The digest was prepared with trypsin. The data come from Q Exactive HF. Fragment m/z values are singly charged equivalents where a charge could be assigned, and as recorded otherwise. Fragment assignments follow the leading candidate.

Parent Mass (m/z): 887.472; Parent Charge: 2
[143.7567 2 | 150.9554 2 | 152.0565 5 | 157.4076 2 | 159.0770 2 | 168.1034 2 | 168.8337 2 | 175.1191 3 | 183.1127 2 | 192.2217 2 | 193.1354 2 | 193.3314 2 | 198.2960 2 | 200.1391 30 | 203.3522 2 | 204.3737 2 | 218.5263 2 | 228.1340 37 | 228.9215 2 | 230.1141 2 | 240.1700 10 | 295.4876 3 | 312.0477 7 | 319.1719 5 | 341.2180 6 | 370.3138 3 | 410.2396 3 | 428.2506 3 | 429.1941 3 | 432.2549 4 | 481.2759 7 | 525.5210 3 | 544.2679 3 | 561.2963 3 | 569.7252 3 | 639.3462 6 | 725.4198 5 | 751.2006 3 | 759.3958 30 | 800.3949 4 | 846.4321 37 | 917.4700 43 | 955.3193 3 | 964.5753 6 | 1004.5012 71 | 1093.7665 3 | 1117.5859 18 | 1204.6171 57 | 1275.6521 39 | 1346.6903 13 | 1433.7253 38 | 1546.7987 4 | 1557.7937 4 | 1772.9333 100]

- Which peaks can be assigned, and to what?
  175.1191 [y(1) +R] | 319.1719 [y(3) +GS] | 432.2549 [y(4) +L] | 561.2963 [y(5) +E] | 759.3958 [y(7) +PT] | 846.4321 [y(8) +S] | 917.4700 [y(9) +A] | 1004.5012 [y(10) +S] | 1117.5859 [y(11) +L] | 1204.6171 [y(12) +S] | 1275.6521 [y(13) +A] | 1346.6903 [y(14) +A] | 1433.7253 [y(15) +S] | 1546.7987 [y(16) +I] | 228.1340 [b(2) +NI] | 341.2180 [b(3) +I] | 428.2506 [b(4) +S] | 544.2679 [y(5)-NH3] | 410.2396 [b(4)-H2O] | 481.2759 [b(5)-H2O] | 639.3462 [b(7)-H2O] | 200.1391 [a(2)] | 159.0770 [int(SA)] | 230.1141 [int(SAA)]

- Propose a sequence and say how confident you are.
  NIISAASLSASPTELGSR, 0.99

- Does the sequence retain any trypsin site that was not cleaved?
  It has none.